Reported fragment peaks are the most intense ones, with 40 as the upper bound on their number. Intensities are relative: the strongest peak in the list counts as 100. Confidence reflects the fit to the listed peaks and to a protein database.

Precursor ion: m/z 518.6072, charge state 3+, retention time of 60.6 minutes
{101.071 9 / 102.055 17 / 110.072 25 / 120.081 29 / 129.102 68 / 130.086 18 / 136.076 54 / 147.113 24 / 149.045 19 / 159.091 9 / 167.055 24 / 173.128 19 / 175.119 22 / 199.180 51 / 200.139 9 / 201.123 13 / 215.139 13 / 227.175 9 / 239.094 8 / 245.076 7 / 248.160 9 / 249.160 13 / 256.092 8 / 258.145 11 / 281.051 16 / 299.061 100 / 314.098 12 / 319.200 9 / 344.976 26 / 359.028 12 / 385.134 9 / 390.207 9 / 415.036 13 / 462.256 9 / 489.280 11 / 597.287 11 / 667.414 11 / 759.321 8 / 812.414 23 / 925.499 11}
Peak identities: 147.113: y1; 248.160: y2; 319.200: y3; 597.287: y5; 812.414: y7; 925.499: y8; 227.175: b2; 129.102: y1-H2O; 130.086: y1-NH3; 199.180: a2; 102.055: Imm-E; 136.076: Imm-Y
Likeliest peptide: LLEDSALSKYDATK - 0.99
Mods: none
Theoretical neutral mass: 1552.7985 Da
Cleavages seen: 7 of 13
Precursor neutral mass: 1552.800 Da
Order not fixed by the main ion series: E3-A6, S8-K9, Y10-D11

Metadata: Species sampled: Homo sapiens. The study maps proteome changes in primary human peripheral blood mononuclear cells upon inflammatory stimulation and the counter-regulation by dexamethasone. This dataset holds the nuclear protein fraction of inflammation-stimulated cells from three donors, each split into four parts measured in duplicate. Recorded for this sample: material: peripheral blood mononuclear cells; treatment: inflammatory stimulation; extract: nuclear proteins; method: Q Exactive LC-MS/MS. The sample was digested using trypsin. Fragmentation used: HCD.